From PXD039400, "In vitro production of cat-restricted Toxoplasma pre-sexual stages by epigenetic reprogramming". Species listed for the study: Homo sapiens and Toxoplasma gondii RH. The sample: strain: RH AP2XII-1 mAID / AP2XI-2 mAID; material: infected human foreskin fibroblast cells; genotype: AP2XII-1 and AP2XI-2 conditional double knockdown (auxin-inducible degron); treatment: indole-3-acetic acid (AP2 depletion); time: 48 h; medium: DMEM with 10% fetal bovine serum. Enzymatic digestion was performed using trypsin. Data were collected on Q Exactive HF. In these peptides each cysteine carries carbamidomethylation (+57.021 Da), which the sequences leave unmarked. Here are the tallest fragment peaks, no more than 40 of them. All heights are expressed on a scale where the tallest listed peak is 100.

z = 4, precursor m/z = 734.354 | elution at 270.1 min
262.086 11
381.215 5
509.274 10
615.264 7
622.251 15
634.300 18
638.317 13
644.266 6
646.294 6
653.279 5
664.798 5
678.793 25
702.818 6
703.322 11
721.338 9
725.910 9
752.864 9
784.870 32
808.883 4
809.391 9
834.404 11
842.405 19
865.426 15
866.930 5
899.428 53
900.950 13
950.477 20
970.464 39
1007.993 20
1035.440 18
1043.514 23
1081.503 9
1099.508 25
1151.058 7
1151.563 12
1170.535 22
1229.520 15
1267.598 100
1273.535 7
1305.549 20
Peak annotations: no assignments
Top candidate: none found
Neutral mass: 2933.387 Da